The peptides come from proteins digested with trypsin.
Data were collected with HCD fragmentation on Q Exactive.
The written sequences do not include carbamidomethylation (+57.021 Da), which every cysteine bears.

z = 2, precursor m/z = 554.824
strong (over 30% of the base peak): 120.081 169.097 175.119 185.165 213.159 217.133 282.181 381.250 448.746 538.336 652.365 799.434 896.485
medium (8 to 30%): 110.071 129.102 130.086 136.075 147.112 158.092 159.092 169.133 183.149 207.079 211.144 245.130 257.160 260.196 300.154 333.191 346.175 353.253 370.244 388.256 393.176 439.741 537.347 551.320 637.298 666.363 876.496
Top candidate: IVPFTYQLK
Est. probability: 99%
Modifications: none
Molecular formula: C55H85N11O13
Monoisotopic mass: 1107.6328 Da
Explained intensity: 59%
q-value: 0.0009
Ions assigned: immonium F (120.081), y1-H2O (129.102), y1-NH3 (130.086), immonium Y (136.075), y1 (147.112), a2 (185.165), b2 (213.159), int PF-CO (217.133), int PF (245.130), y2 (260.196), int PFT (346.175), y3-H2O (370.244), y3 (388.256), int TYQ (393.176), y7-H2O++ (439.741), y7++ (448.746), y4 (551.320), int PFTYQ (637.298), y5 (652.365), y6 (799.434), y7 (896.485)